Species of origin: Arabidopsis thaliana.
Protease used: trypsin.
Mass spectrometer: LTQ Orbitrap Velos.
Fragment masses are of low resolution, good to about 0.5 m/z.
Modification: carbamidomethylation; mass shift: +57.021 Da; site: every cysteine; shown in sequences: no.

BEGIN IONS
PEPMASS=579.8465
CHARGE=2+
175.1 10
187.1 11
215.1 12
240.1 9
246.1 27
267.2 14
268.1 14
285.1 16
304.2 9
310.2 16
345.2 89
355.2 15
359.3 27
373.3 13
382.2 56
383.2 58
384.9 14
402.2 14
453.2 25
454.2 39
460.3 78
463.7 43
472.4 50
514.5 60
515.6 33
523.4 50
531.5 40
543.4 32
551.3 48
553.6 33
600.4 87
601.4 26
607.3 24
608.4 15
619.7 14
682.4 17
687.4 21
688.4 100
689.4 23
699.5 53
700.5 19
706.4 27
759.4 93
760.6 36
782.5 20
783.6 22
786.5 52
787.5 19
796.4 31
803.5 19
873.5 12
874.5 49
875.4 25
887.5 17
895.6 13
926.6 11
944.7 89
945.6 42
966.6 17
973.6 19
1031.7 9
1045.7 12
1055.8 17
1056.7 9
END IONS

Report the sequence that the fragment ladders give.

Since the precursor at m/z 579.8465 has charge 2+, its neutral mass is 1157.678 Da.

y ions in order from the C-terminus, measured from water plus a proton (19.018):
y1 175.1: +156.1 = R
y2 246.1: +71.0 = A
y3 359.3: +113.2 = L/I
y4 472.4: +113.1 = L/I
y5 600.4: +128.0 = K/Q
y6 699.5: +99.1 = V
y7 786.5: +87.0 = S
y8 887.5: +101.0 = T
y9 944.7: +57.2 = G
y10 1045.7: +101.0 = T
From: last y ion; to: whole peptide (MH+); difference: 113.0 = L/I

Beginning at a proton (1.007), read the b ions from the N-terminus:
b2 215.1: +214.1 = a gap that fits D + V, or L/I + T (order open)
b4 373.3: +158.2 = a gap that fits A + S, or G + T (order open)
b5 460.3: +87.0 = S
b7 687.4: +227.1 = a gap that fits A + R, or K/Q + V, or L/I + N (order open)

matched_peptide = LTGTSVQILAR; calculated_mass = 1157.677 Da. These steps cannot tell L from I or K from Q.

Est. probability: 0.99
Peak labels:
- a4, 345.2
- y9, 944.7
- y5, 600.4
- b5, 460.3
- y6, 699.5
- y7, 786.5
- y10^2, 523.4
- y4, 472.4
- y9 M+1, 945.6
- y3, 359.3
- y2, 246.1
- y5 M+1, 601.4
- b7, 687.4
- b8-H2O, 782.5
- y7 M+1, 787.5
- y6 M+1, 700.5
- y6-NH3, 682.4
- y8, 887.5
- b10-H2O, 966.6
- b4-H2O, 355.2
- b9-H2O, 895.6
- b4, 373.3
- y10, 1045.7
- b2, 215.1
- y9-H2O, 926.6
- y1, 175.1